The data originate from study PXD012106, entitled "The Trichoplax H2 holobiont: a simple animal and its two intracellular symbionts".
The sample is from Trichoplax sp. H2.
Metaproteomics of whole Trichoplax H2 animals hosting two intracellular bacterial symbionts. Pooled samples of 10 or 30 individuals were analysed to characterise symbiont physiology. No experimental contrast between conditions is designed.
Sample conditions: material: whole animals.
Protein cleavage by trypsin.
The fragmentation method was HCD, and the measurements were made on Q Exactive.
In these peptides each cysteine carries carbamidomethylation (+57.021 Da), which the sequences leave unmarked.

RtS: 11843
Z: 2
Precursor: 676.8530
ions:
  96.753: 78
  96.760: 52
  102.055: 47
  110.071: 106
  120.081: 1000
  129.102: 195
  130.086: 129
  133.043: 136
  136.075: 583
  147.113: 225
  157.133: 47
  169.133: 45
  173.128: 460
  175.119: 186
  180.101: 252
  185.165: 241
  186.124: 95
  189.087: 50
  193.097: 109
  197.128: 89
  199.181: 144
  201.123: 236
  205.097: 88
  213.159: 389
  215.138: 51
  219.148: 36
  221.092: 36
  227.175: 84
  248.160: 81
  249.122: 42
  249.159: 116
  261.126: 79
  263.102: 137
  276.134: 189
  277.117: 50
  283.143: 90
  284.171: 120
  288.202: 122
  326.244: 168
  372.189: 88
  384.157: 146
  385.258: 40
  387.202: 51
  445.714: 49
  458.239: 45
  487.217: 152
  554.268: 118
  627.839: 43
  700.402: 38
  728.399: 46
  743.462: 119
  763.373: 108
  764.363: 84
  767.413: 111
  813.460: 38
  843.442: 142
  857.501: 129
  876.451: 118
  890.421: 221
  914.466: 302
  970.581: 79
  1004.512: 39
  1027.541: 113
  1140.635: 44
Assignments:
147.113 → y(1) +K
284.171 → y(2) +H
767.413 → y(6)
372.189 → b(3) +[-17.0265]-QLF
487.217 → b(4) +D
129.102 → y(1)-H2O
130.086 → y(1)-NH3
197.128 → a(2)
110.071 → imm. H
120.081 → imm. F
Assignment: [-17.0265]-QLFDVNQQIHK [0.98]
Mods: cyclisation to pyroglutamate on the N-terminus
Monoisotopic mass: 1351.6884 Da
Error: +2.2 ppm
Matched intensity: 25%
Backbone bonds with an ion: 5 of 10
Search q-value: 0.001
Source protein: Peptidase M20 domain-containing protein 2 (TRIADDRAFT_18544, B3RLE4)
Measured neutral mass: 1351.691 Da